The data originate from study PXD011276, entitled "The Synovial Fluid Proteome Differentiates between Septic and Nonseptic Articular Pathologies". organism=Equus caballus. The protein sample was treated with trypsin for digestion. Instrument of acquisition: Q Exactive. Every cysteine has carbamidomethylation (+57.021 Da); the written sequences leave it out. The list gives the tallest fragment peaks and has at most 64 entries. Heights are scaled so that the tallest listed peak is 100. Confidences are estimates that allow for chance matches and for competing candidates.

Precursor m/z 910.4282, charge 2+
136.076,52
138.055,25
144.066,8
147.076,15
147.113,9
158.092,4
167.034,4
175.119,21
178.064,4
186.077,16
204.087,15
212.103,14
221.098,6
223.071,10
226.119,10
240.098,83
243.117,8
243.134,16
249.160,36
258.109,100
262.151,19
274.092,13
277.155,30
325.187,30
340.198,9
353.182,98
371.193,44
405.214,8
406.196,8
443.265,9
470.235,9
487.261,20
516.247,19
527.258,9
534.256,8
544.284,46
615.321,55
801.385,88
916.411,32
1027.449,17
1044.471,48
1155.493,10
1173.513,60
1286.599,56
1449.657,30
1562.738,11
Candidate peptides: {"EQLYLEQDGEAGPQSR": 0.99}
Elemental formula: C76H118N22O30
Intensity explained: 84%
Cleavages seen: 12 of 15
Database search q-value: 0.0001
Taxon: Equus caballus
Precursor neutral mass: 1818.842 Da
Peak annotations: 136.076 [Y immonium] | 158.092 [y1-NH3] | 175.119 [y1] | 226.119 [internal PQ] | 240.098 [b2-H2O] | 243.134 [internal LE] | 249.160 [internal LY-CO] | 258.109 [b2] | 262.151 [y2] | 277.155 [internal LY] | 353.182 [b3-H2O] | 371.193 [b3] | 405.214 [internal QLY] | 406.196 [internal YLE] | 470.235 [y4-NH3] | 487.261 [y4] | 516.247 [b4-H2O] | 527.258 [y5-NH3] | 534.256 [b4] | 544.284 [y5] | 615.321 [y6] | 801.385 [y8] | 916.411 [y9] | 1027.449 [y10-NH3] | 1044.471 [y10] | 1155.493 [y11-H2O] | 1173.513 [y11] | 1286.599 [y12] | 1449.657 [y13] | 1562.738 [y14]